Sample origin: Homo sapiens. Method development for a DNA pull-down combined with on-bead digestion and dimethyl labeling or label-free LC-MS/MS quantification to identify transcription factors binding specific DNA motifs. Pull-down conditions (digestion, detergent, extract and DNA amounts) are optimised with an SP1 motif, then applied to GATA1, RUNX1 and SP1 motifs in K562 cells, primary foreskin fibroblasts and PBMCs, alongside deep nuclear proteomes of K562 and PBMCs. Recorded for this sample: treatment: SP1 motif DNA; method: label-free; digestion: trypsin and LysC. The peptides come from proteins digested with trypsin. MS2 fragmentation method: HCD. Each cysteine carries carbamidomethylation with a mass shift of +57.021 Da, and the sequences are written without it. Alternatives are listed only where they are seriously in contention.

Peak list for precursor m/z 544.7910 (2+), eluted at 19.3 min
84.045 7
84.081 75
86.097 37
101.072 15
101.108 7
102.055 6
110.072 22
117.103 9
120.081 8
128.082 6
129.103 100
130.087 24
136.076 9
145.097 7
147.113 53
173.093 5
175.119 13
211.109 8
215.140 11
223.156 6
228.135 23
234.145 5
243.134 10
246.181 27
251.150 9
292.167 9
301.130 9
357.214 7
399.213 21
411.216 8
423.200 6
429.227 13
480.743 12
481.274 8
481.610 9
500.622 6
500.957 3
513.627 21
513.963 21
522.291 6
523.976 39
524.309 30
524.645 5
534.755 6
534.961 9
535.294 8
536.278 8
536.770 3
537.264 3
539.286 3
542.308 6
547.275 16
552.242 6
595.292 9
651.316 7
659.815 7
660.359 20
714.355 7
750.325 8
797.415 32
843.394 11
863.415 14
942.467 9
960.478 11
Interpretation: KYHIGDEVK, confident, 99%
Modified residues: none
Precursor error: +1.1 ppm
Matched intensity: 60%
From protein: Protein RRP5 homolog (PDCD11, Q14690)
Position in protein: 496-504
Assignments: E-H2O immonium at 84.045, K-NH3 immonium at 84.081, L/I immonium at 86.097, a1 at 101.108, E immonium at 102.055, H immonium at 110.072, y1-H2O at 129.103, y1-NH3 at 130.087, Y immonium at 136.076, y1 at 147.113, y2 at 246.181, b2 at 292.167, y3-H2O at 357.214, y7^2+ at 399.213, b3-H2O at 411.216, int HIGD at 423.200, b3 at 429.227, y8^2+ at 480.743, p-NH3^2+ at 536.278, b4 at 542.308, y5 at 547.275, y6 at 660.359, b6 at 714.355, y7 at 797.415, b7 at 843.394, b8 at 942.467, y8 at 960.478